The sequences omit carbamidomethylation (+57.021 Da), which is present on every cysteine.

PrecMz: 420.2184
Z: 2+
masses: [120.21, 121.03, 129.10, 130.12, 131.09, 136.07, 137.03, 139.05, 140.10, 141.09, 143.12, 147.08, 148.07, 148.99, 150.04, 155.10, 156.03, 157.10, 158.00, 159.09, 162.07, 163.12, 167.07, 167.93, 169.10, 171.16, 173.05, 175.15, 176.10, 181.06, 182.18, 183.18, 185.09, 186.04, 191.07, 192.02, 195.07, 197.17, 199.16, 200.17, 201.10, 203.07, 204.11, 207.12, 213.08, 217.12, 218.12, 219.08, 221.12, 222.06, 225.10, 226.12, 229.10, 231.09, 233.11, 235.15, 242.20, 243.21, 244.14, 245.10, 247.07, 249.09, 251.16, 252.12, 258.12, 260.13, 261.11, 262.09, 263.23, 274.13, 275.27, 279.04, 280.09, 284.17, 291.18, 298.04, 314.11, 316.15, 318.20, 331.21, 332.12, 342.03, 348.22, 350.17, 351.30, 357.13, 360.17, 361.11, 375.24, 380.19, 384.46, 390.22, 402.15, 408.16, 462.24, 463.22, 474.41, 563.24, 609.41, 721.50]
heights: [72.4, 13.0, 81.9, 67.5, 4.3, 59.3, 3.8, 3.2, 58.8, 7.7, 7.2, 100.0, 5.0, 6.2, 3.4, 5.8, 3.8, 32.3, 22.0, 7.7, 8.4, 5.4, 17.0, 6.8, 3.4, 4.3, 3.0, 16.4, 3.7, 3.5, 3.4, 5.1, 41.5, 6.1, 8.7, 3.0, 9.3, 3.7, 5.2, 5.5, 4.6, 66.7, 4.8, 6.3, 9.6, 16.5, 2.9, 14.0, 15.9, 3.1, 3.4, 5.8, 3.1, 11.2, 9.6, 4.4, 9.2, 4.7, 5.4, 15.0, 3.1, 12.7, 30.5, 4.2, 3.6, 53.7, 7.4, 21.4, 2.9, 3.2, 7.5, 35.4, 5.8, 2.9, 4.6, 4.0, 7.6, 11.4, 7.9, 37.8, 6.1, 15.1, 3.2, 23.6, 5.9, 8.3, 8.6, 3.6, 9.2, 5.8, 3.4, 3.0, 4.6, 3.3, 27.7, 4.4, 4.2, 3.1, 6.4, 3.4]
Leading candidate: ETFMALK
Confidence in the match: 95%
Other possibilities: n/a
Mods: none | Precursor mass error: -4.3 ppm | Explained intensity: 38% | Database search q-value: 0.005 | Species: Rattus norvegicus | Measured neutral mass: 838.422 Da
Assigned peaks:
147.08 → y1
129.10 → y1-H2O
120.21 → F immonium
203.07 → a2
260.13 → y2
331.21 → y3
462.24 → y4
350.17 → a3
231.09 → b2
213.08 → b2-H2O
242.20 → y2-H2O
360.17 → b3-H2O
609.41 → y5
463.22 → y4 iso1

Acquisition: This sample is of Rattus norvegicus origin. Sample details: material: cortical neuron lysate; time: 7 days in vitro; extract: GST-14-3-3 epsilon pull-down. The sample was digested using trypsin. Note that the instrument was Orbitrap Fusion. Fragment masses are of low resolution, good to about 0.5 m/z.